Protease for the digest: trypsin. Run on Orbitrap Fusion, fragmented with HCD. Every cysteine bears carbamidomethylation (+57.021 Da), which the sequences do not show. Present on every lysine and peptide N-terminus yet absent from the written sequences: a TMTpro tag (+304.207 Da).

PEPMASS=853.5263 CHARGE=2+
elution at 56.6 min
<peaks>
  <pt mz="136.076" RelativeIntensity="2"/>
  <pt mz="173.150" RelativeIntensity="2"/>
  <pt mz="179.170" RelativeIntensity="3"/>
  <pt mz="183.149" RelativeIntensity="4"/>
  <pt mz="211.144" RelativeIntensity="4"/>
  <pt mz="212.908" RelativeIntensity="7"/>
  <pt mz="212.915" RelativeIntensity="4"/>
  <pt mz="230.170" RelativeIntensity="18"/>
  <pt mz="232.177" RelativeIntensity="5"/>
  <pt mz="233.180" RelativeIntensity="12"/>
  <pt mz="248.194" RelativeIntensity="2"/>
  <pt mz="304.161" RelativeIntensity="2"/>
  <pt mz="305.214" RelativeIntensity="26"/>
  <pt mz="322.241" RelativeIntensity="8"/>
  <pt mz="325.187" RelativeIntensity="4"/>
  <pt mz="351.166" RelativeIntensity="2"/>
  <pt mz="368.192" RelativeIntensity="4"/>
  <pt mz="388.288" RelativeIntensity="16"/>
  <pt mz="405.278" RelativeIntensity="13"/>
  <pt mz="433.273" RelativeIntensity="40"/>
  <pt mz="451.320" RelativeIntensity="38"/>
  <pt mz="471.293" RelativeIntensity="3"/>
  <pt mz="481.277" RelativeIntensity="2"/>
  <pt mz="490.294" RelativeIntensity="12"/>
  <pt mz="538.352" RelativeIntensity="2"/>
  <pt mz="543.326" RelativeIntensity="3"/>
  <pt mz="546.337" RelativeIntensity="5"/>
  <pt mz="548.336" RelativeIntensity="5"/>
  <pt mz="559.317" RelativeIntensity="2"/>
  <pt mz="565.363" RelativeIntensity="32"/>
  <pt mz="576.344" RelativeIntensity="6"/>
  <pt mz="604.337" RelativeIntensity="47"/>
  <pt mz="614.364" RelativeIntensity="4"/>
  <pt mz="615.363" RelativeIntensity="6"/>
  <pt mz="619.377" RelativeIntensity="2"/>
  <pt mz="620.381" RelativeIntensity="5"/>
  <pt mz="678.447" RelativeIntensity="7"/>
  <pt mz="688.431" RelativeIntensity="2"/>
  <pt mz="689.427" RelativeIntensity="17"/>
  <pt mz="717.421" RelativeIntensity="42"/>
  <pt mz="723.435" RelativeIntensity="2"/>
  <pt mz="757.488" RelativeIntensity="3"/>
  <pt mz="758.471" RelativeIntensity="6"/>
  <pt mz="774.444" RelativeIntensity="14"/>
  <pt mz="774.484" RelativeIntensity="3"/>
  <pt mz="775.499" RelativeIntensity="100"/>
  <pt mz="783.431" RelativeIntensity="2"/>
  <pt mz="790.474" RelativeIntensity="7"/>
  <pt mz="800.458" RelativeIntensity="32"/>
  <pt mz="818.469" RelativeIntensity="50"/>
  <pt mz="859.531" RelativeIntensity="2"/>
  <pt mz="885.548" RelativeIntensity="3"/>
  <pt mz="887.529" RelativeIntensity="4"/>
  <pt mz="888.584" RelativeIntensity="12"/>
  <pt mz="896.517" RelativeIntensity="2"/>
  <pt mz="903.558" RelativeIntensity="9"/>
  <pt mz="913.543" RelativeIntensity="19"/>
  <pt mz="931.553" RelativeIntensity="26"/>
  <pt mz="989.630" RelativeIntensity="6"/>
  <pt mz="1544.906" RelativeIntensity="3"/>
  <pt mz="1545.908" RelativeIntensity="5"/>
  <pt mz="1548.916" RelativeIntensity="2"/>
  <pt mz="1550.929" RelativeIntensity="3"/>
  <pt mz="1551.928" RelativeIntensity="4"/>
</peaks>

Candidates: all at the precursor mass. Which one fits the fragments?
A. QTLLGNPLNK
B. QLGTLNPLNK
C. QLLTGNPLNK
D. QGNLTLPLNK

D, sequence QGNLTLPLNK.

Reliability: very high, 99%
Fragment ions:
183.149  internal LP-CO
211.144  internal LP
305.214  intact tag
325.187  internal PLN
405.278  a(1)
433.273  b(1)
451.320  y(1)
490.294  b(2)
548.336  y(2)-NH3
565.363  y(2)
576.344  a(3)
604.337  b(3)
678.447  y(3)
689.427  a(4)
717.421  b(4)
757.488  y(4)-H2O
758.471  y(4)-NH3
775.499  y(4)
790.474  a(5)
800.458  b(5)-H2O
818.469  b(5)
888.584  y(5)
903.558  a(6)
913.543  b(6)-H2O
931.553  b(6)
989.630  y(6)